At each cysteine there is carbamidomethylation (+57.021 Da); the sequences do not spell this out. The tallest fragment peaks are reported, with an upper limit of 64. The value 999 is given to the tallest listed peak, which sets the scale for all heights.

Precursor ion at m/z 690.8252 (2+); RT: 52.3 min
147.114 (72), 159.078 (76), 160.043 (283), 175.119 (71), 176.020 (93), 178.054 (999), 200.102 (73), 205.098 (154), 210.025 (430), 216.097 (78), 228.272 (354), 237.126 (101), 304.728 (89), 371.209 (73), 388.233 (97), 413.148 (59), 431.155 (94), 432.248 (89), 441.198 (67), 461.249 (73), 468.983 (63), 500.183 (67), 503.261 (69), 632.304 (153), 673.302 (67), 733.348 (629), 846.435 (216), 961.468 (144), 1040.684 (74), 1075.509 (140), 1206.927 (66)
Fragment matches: y1 at 175.119, y3 at 388.233, y4 at 503.261, y5 at 632.304, y6 at 733.348, y7 at 846.435, y8 at 961.468, y9 at 1075.509, b2 at 205.098, y3-NH3 at 371.209
Rank 1: FGTNDITEDNVR (0.99)
Error: +3.0 ppm
Intensity explained: 34%
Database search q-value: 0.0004
Measured neutral mass: 1379.636 Da
Order taken from the database: F1-G2, N10-V11

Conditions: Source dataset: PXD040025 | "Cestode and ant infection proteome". Derived from Temnothorax nylanderi. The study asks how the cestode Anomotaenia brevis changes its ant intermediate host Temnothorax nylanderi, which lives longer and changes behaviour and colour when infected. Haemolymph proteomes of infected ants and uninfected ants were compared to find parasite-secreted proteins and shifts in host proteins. enzyme=trypsin. Instrument: Q Exactive HF, HCD.